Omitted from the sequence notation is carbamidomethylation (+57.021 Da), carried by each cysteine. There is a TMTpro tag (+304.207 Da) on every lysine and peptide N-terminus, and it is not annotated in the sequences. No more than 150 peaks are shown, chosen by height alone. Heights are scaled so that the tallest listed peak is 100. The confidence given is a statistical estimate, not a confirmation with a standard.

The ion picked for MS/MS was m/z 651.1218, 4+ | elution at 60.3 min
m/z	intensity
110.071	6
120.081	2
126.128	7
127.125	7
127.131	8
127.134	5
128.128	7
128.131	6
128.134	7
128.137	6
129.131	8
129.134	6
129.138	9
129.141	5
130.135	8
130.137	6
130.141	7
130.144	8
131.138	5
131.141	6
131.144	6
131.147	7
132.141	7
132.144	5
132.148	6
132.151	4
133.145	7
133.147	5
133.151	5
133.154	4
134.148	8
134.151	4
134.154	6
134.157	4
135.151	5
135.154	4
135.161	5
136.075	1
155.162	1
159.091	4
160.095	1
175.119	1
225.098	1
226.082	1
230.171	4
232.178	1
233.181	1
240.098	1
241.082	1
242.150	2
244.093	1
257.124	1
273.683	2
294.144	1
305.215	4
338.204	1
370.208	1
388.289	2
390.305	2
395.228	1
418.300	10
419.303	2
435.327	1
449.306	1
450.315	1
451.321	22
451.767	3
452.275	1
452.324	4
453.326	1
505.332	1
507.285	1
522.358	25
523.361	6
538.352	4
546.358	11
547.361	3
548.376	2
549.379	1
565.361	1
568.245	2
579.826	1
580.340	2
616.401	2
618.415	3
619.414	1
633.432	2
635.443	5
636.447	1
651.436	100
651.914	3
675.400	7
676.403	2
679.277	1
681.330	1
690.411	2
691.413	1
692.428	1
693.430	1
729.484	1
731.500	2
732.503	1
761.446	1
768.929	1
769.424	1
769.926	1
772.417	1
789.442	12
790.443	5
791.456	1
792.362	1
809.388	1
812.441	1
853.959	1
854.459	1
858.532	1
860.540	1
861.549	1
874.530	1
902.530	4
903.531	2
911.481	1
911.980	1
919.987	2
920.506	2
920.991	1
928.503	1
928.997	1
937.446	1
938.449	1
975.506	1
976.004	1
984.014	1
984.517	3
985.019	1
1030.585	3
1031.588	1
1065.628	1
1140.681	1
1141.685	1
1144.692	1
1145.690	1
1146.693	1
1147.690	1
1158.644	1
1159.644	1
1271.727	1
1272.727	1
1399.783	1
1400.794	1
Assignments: 451.32 = y1 +K, 522.36 = y2 +A, 635.44 = y3 +L, 1065.63 = y7, 418.30 = b1 +L, 546.36 = b2 +Q, 675.40 = b3 +E, 789.44 = b4 +N, 902.53 = b5 +L, 1030.59 = b6 +Q, 1158.64 = b7 +Q, 1271.73 = b8 +L, 1399.78 = b9 +Q, 768.93 = b10^2+ +H, 812.44 = b11^2+ +S, 919.99 = b13^2+ +TN, 984.01 = b14^2+ +Q, 505.33 = y2-17, 618.42 = y3-17, 772.42 = b4-17, 853.96 = b12-18^2+, 911.48 = b13-17^2+, 975.51 = b14-17^2+, 390.31 = a1, 761.45 = a4, 874.53 = a5, 225.10 = int. HS, 226.08 = int. EN-18, 242.15 = int. LQ, 244.09 = int. EN, 257.12 = int. QQ, 370.21 = int. LQQ, 110.07 = H immonium, 305.22 = whole tag, 126.13 = reporter, 127.13 = reporter, 127.13 = reporter, 127.13 = reporter, 128.13 = reporter, 128.13 = reporter, 128.13 = reporter, 128.14 = reporter, 129.13 = reporter, 129.13 = reporter, 129.14 = reporter, 129.14 = reporter, 130.14 = reporter, 130.14 = reporter, 130.14 = reporter, 130.14 = reporter, 131.14 = reporter, 131.14 = reporter, 131.14 = reporter, 131.15 = reporter, 132.14 = reporter, 132.14 = reporter, 132.15 = reporter, 132.15 = reporter, 133.15 = reporter, 133.15 = reporter, 133.15 = reporter, 133.15 = reporter, 134.15 = reporter, 134.15 = reporter, 134.15 = reporter, 134.16 = reporter, 135.15 = reporter, 135.15 = reporter, 135.16 = reporter, 419.30 = b1 iso1, 452.32 = y1 iso1, 453.33 = y1 iso2, 523.36 = y2 iso1, 547.36 = b2 iso1, 619.41 = y3-17 iso1, 636.45 = y3 iso1, 676.40 = b3 iso1, 769.42 = b10^2+ iso1, 769.93 = b10^2+ iso2, 790.44 = b4 iso1, 854.46 = b12-18^2+ iso1, 903.53 = b5 iso1, 911.98 = b13-17^2+ iso1, 976.00 = b14-17^2+ iso1, 984.52 = b14^2+ iso1, 985.02 = b14^2+ iso2, 1031.59 = b6 iso1, 1159.64 = b7 iso1, 1272.73 = b8 iso1, 1400.79 = b9 iso1
Likeliest peptide: LQENLQQLQHSTNQLAK 99%
PTMs: only the fixed ones
Theoretical neutral mass: 2600.4531 Da
Error: +1.9 ppm
Explained intensity: 68%
Cleavages seen: 15 of 16
Protein match: Syntaxin-12 (STX12, Q86Y82)
Neutral mass: 2600.458 Da
Residues the ladder does not order: T12-N13

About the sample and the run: The origin of the sample is Homo sapiens. The sample: material: cells. Digestion protease: trypsin. Fragmentation method: HCD.